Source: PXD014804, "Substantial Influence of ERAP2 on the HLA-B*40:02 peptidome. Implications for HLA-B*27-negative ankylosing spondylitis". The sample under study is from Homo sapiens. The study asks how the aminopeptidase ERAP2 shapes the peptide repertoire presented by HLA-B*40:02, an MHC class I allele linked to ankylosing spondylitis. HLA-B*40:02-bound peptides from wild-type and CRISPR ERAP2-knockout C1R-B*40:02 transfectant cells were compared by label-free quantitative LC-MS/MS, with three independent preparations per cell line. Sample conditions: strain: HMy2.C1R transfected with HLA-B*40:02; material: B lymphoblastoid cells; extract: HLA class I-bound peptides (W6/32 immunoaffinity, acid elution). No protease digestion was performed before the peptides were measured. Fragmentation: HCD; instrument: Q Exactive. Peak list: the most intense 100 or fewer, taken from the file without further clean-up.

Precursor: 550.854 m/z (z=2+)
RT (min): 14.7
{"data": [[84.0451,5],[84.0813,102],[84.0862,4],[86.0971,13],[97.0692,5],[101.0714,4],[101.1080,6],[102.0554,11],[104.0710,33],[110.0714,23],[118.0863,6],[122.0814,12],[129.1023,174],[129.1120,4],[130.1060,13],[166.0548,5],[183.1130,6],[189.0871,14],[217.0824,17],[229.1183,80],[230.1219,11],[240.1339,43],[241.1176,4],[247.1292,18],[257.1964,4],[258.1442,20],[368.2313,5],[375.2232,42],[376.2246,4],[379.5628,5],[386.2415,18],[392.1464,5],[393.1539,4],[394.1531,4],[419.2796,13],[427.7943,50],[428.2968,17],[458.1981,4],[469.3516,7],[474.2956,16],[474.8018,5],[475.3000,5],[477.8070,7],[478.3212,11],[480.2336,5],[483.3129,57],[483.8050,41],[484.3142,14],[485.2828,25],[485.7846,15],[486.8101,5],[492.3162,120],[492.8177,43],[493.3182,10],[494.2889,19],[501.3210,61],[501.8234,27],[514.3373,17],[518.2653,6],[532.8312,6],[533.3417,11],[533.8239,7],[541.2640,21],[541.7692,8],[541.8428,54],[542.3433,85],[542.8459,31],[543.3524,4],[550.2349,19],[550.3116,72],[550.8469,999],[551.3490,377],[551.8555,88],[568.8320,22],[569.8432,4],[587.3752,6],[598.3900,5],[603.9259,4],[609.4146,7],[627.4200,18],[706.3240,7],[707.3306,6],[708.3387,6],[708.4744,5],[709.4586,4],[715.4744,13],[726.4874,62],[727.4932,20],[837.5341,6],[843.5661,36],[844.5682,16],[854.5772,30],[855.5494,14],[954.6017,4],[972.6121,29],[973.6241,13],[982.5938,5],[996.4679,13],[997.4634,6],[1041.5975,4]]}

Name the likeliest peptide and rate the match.
KEKKLVKEV [0.99]

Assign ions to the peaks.
84.0451 → immonium E-18
84.0813 → immonium K-17
86.0971 → immonium L/I
101.1080 → a1
102.0554 → immonium E
118.0863 → y1
229.1183 → y2-18
230.1219 → y2-18 M+1
240.1339 → b2-18
241.1176 → b2-17
247.1292 → y2
257.1964 → internal-KK
258.1442 → b2
368.2313 → b3-18
375.2232 → y3
376.2246 → y3 M+1
386.2415 → b3
419.2796 → b7-17^2
427.7943 → b7^2
428.2968 → b7^2 M+1
469.3516 → internal-KKLV
474.2956 → y4
475.3000 → y4 M+1
477.8070 → y8-18^2
483.3129 → b8-18^2
483.8050 → b8-17^2
486.8101 → y8^2
492.3162 → b8^2
492.8177 → b8^2 M+1
493.3182 → b8^2 M+2
514.3373 → b4
541.8428 → precursor-18^2
542.3433 → precursor-17^2
542.8459 → precursor-17^2 M+1
543.3524 → precursor-17^2 M+2
587.3752 → y5
609.4146 → b5-18
627.4200 → b5
708.4744 → b6-18
709.4586 → b6-17
715.4744 → y6
726.4874 → b6
727.4932 → b6 M+1
843.5661 → y7
844.5682 → y7 M+1
854.5772 → b7
954.6017 → y8-18
972.6121 → y8
973.6241 → y8 M+1

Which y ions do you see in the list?
y1, y2, y3, y4, y5, y6, y7 and y8.

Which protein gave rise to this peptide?
Electron transfer flavoprotein subunit beta (ETFB, P38117), residues 53 to 61.